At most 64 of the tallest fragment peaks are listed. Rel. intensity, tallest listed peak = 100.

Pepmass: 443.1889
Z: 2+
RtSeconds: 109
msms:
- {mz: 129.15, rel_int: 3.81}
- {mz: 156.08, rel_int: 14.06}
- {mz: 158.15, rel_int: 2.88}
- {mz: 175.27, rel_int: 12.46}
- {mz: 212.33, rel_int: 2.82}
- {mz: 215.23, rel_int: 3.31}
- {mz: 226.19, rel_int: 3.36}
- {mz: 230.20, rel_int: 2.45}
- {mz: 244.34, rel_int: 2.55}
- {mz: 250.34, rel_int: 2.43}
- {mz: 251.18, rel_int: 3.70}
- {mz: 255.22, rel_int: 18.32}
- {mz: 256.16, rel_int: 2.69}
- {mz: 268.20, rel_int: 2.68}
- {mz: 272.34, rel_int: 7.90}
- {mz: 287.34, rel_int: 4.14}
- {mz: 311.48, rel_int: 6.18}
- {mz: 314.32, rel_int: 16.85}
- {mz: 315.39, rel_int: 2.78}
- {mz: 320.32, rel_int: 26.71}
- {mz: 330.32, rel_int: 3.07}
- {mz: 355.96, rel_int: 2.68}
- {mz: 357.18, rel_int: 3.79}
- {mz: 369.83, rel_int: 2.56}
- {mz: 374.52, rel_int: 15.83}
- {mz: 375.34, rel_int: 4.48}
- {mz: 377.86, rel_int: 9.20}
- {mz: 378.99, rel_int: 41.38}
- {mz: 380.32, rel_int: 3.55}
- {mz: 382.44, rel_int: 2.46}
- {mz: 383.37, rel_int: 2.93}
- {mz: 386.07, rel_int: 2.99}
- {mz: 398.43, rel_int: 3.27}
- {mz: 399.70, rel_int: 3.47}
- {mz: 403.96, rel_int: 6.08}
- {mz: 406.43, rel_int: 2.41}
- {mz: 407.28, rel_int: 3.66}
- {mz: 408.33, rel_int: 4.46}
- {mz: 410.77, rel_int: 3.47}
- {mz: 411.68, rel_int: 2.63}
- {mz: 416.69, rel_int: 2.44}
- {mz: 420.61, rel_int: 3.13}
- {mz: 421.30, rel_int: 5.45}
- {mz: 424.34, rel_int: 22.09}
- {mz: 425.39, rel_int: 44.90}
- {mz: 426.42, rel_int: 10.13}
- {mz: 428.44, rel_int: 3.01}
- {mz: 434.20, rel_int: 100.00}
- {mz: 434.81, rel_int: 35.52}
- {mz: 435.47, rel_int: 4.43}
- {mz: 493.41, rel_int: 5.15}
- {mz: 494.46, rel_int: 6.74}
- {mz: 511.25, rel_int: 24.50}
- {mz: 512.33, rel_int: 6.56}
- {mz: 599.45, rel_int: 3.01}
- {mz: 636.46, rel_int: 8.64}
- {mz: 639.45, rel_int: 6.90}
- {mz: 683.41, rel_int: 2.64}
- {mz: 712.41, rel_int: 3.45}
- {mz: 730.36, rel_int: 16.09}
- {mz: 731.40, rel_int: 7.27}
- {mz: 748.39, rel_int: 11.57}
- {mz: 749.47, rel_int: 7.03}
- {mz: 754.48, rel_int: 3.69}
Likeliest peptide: MDKHSMH (confident, 99%)
Chemical formula: C35H56N12O11S2
Calculated monoisotopic mass: 884.3633 Da
Precursor error: -0.1 ppm
Matched intensity: 38%
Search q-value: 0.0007
Source protein: Myosin motor domain-containing protein (A0A8W8J0K3)
Residues: 1519-1525
Protein's organism: Magallana gigas
Precursor neutral mass: 884.363 Da
Order taken from the database: none
Interpreted peaks: y1 at 156.08; y5(2+) at 320.32; y3 at 374.52; y6(2+) at 377.86; prec-H2O(2+) at 434.20; y4 at 511.25; b5 at 599.45; y5 at 639.45; b6-H2O at 712.41; b6 at 730.36; b6 13C at 731.40; y6 at 754.48

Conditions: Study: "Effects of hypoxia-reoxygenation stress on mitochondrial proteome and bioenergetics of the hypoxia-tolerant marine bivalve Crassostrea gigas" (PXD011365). Organism(s): Magallana gigas. Enzymatic digestion was performed using trypsin. These are CID spectra. MS2 resolution: low (0.5 m/z tolerance).